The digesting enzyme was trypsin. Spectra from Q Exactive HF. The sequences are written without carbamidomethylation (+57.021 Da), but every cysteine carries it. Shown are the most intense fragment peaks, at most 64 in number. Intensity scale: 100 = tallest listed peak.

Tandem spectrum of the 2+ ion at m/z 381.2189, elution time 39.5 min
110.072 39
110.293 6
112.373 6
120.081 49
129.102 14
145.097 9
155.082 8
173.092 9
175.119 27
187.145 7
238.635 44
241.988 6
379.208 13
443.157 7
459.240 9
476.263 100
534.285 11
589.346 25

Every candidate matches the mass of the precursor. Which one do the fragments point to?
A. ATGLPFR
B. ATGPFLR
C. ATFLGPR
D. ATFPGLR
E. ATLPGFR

Option E.

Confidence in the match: 98%
Interpreted peaks: 120.081 Imm-F, 145.097 a(2), 155.082 b(2)-H2O, 173.092 b(2), 175.119 y(1), 238.635 y(4)^2+, 379.208 y(3), 459.240 y(4)-NH3, 476.263 y(4), 589.346 y(5)